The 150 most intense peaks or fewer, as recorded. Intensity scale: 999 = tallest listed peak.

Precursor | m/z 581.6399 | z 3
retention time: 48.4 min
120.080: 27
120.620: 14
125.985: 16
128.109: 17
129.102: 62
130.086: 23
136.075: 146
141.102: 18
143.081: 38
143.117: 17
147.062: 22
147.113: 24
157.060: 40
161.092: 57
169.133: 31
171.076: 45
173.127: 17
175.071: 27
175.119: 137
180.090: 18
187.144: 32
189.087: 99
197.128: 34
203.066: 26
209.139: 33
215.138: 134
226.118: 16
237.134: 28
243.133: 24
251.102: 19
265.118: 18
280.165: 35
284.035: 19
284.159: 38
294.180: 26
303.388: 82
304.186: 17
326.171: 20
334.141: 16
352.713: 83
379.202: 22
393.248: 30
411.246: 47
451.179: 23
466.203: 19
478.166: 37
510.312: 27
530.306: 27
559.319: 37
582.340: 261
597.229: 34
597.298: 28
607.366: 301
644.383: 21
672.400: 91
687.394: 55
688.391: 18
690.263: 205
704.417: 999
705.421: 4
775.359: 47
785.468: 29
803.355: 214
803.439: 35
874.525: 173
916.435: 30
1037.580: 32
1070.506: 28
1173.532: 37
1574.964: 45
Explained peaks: 136.075 [imm. Y]; 161.092 [a2]; 169.133 [internal-PV-CO]; 171.076 [b2-H2O]; 175.119 [y1]; 187.144 [internal-TI-CO]; 189.087 [b2]; 197.128 [internal-PV]; 209.139 [internal-VH-CO]; 215.138 [internal-TI]; 237.134 [internal-VH]; 284.159 [b3-H2O]; 294.180 [internal-PPV]; 304.186 [y5++]; 352.713 [y6++]; 393.248 [internal-PPVV]; 411.246 [y3]; 510.312 [y4]; 530.306 [internal-PPVVH]; 607.366 [y5]; 687.394 [y6-NH3]; 704.417 [y6]; 705.421 [y6 13C]; 874.525 [y8]; 1037.580 [y9]
Potential peptides:
1. STITSTDYGLPPVVHR (0.99)
PTMs: none | Elemental formula: C77H123N21O25 | Calculated mass: 1741.8999 Da | Precursor error: -1.2 ppm | Share of listed intensity explained: 58% | Backbone bonds with an ion: 8 of 15

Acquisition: Material from Schistosoma mansoni was analysed. The proteins were cleaved with trypsin. The experiment used Q Exactive HF as its mass spectrometer.